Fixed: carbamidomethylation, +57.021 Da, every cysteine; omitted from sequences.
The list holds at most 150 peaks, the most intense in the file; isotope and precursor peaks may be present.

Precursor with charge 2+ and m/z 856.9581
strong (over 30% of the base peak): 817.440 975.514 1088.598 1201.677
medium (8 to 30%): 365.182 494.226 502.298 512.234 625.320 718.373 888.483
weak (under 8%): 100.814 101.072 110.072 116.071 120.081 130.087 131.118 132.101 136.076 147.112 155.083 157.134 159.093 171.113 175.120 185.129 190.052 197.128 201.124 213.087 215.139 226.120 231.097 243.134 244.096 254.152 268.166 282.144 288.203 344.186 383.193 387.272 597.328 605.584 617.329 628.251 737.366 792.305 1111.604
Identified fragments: 175.120 is y(1) +R | 288.203 is y(2) +L | 387.272 is y(3) +V | 502.298 is y(4) +D | 617.329 is y(5) +D | 718.373 is y(6) +T | 817.440 is y(7) +V | 888.483 is y(8) +A | 975.514 is y(9) +S | 1088.598 is y(10) +L | 1201.677 is y(11) +I | 282.144 is b(3) +[Gln->pyro-Glu]-QAV | 383.193 is b(4) +T | 512.234 is b(5) +E | 625.320 is b(6) +I | 365.182 is b(4)-H2O | 494.226 is b(5)-H2O | 155.083 is a(2) | 254.152 is a(3) | 597.328 is a(6) | 171.113 is internal-AV | 201.124 is internal-VT | 213.087 is internal-TE-H2O | 215.139 is internal-EI-CO | 231.097 is internal-TE | 243.134 is internal-EI | 101.072 is Q immonium
Candidate peptides:
1) [Gln->pyro-Glu]-QAVTEILSAVTDDVLR | 99%
Modifications: cyclisation to pyroglutamate on the N-terminus
Calculated mass: 1711.8992 Da
Explained intensity: 93%
Bond coverage: 13 of 15
Species: Toxoplasma gondii

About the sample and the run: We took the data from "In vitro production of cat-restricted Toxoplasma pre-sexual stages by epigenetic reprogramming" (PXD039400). Organisms in this study: Homo sapiens and Toxoplasma gondii RH. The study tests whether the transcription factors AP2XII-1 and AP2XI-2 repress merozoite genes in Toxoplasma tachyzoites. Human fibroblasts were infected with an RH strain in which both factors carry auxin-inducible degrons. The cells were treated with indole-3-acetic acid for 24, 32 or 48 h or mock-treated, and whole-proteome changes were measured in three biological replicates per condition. Recorded for this sample: strain: RH AP2XII-1 mAID / AP2XI-2 mAID; material: infected human foreskin fibroblast cells; genotype: AP2XII-1 and AP2XI-2 conditional double knockdown (auxin-inducible degron); treatment: indole-3-acetic acid (AP2 depletion); time: 48 h; medium: DMEM with 10% fetal bovine serum. Protease: trypsin. MS/MS acquired on Q Exactive HF.